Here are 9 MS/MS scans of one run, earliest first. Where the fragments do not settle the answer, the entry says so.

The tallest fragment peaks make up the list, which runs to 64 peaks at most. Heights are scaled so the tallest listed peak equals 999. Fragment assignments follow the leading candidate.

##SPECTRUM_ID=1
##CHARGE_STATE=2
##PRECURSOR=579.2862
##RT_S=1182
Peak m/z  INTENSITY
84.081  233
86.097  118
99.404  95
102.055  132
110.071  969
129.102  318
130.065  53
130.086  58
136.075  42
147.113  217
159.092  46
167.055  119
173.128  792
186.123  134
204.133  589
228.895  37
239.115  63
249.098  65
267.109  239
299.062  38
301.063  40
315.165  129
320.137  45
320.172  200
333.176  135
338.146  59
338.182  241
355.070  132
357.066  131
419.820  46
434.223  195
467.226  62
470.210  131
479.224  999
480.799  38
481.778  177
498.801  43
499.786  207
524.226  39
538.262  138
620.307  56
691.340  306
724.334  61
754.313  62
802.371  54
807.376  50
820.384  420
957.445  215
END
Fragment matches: none
Rank 1: unassigned

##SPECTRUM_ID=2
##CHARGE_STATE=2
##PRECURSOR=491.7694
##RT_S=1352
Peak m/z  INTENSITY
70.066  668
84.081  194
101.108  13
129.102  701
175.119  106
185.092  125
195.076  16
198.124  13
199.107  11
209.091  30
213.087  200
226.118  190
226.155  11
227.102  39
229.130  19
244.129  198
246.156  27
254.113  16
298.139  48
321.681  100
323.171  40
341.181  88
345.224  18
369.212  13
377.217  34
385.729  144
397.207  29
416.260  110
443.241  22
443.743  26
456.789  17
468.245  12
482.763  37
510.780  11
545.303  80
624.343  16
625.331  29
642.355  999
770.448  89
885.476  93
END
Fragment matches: none
Rank 1: not identified

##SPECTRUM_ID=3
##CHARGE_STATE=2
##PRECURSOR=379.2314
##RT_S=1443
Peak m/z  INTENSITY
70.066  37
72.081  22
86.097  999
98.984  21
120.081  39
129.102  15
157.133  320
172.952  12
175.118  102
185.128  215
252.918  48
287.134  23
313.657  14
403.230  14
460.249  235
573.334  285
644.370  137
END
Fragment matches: 175.118 (y1) | 403.230 (y3) | 460.249 (y4) | 573.334 (y5) | 644.370 (y6) | 185.128 (b2) | 287.134 (y2-NH3) | 157.133 (a2) | 72.081 (imm V) | 86.097 (imm L/I)
Rank 1: LALGVER (fairly confident)
Chemical formula: C33H60N10O10 | Precursor error: -1.5 ppm

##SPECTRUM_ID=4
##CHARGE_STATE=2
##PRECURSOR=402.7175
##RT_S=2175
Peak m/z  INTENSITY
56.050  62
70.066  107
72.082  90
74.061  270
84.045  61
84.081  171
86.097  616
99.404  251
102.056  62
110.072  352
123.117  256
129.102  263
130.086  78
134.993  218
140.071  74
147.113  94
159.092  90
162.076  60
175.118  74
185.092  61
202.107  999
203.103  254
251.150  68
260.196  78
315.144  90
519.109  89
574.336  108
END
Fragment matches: none
Rank 1: none found

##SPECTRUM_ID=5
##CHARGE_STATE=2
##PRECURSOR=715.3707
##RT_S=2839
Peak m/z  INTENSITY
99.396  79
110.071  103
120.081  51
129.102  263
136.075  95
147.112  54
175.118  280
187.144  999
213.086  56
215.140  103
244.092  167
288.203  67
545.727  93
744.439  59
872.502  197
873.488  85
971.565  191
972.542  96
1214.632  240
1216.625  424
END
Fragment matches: none
Rank 1: none found

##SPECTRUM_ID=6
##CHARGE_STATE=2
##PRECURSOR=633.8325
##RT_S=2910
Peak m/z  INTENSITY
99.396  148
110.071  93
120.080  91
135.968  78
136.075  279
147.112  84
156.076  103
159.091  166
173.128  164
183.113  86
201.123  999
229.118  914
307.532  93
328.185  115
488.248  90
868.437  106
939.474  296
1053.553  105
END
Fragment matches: 147.112 (y1) | 868.437 (y8) | 939.474 (y9) | 229.118 (b2) | 328.185 (b3) | 201.123 (a2) | 136.075 (imm Y)
Rank 1: DLVASIDATYAK (fairly confident)
Chemical formula: C56H91N13O20 | Precursor error: +0.1 ppm

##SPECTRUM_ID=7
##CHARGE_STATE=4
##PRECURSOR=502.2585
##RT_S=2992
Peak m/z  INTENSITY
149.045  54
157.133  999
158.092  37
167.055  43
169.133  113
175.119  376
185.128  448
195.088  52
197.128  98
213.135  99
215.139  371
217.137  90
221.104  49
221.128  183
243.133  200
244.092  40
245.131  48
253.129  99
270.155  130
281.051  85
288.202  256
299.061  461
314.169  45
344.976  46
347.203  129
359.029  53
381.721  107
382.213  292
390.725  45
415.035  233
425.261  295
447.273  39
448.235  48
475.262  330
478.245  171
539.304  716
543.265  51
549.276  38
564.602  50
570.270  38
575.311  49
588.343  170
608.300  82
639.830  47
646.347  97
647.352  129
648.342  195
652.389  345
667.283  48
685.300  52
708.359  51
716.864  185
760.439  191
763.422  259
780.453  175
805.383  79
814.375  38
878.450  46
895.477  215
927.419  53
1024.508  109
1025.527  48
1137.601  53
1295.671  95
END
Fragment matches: 175.119 (y1) | 288.202 (y2) | 425.261 (y3) | 213.135 (y3²⁺) | 539.304 (y4) | 270.155 (y4²⁺) | 652.389 (y5) | 780.453 (y6) | 390.725 (y6²⁺) | 895.477 (y7) | 448.235 (y7²⁺) | 1024.508 (y8) | 1137.601 (y9) | 1295.671 (y11) | 648.342 (y11²⁺) | 716.864 (y12²⁺) | 478.245 (y12³⁺) | 570.270 (y14³⁺) | 185.128 (b2) | 158.092 (y1-NH3) | 763.422 (y6-NH3) | 382.213 (y6-NH3²⁺) | 878.450 (y7-NH3) | 639.830 (y11-NH3²⁺) | 708.359 (y12-NH3²⁺) | 647.352 (b6-CH4SO) | 157.133 (a2) | 195.088 (internal HG) | 197.128 (internal TL-H2O) | 215.139 (internal TL) | 243.133 (internal IE) | 244.092 (internal DQ) | 314.169 (internal AIE)
Rank 1: IAIEM[Oxidation]HGTLEDQLNHLR (confident)
Chemical formula: C85H140N26O28S | Precursor error: -0.1 ppm

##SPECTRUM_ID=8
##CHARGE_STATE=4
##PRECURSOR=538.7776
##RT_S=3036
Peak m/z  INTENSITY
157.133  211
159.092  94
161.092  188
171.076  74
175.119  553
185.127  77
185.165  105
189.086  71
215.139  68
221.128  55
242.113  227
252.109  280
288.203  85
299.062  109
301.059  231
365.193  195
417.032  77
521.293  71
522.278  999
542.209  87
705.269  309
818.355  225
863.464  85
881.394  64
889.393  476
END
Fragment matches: none
Rank 1: no peptide assigned

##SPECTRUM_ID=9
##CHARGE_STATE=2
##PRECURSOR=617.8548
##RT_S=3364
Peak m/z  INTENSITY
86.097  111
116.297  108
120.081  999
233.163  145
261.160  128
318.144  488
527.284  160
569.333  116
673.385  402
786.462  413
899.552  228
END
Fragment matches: 673.385 (y6) | 786.462 (y7) | 899.552 (y8) | 318.144 (b3-H2O) | 233.163 (internal FL-CO) | 261.160 (internal FL) | 86.097 (imm L/I) | 120.081 (imm F)
Rank 1: STFLILNDALK (fairly confident)
Chemical formula: C57H95N13O17 | Precursor error: -1.5 ppm

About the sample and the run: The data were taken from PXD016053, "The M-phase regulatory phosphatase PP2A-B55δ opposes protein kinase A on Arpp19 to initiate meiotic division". This one is from Xenopus laevis. The sample was digested using trypsin. The instrument was Q Exactive Plus.